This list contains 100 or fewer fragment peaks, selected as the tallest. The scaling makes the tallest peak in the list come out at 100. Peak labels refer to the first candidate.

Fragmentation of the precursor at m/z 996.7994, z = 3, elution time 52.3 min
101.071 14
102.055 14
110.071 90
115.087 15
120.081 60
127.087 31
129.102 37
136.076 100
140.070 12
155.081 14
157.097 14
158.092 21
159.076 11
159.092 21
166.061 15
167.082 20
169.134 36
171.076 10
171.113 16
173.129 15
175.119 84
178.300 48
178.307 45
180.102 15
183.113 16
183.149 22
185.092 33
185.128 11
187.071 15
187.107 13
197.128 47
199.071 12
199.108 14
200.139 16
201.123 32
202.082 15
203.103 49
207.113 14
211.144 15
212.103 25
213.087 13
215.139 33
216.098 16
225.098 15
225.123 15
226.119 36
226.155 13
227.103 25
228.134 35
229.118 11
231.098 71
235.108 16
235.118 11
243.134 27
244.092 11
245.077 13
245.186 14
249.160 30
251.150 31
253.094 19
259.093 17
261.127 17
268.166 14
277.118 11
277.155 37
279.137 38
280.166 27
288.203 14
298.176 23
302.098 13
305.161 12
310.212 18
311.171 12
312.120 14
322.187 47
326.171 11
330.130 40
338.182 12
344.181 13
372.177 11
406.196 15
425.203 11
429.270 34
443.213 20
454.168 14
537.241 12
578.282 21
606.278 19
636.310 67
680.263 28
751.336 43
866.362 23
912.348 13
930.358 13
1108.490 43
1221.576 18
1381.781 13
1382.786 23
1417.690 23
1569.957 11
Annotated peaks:
- y1+, 175.119
- y2+, 322.187
- y3++, 226.119
- y5+, 636.310
- y6+, 751.336
- y7+, 866.362
- y9+, 1108.490
- y10+, 1221.576
- y12+, 1417.690
- b2+, 231.098
- b3+, 344.181
- y1-NH3+, 158.092
- y2-NH3+, 305.161
- b2-H2O+, 213.087
- b3-H2O+, 326.171
- a2+, 203.103
- int. APV, 268.166
- int. DDA, 302.098
- int. PVI, 310.212
- int. SNHD, 454.168
- int. PESNHD, 680.263
- imm. E, 102.055
- imm. H, 110.071
- imm. F, 120.081
- imm. Y, 136.076
Call: TELNLPESNHDYSAPVILEDDANEFR, 90%
Molecular formula: C129H194N34O48
Monoisotopic mass: 2987.3785 Da
Error: -0.7 ppm
Bonds covered: 11 of 25
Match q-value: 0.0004
From protein: Microtubule-actin cross-linking factor 1 (O3P69_011965, A0AAW0SK90)
Organism: Scylla paramamosain

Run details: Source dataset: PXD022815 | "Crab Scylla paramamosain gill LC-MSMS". Source species: Scylla paramamosain. Protein digestion was performed with trypsin. Which instrument and fragmentation? Orbitrap Fusion Lumos and HCD.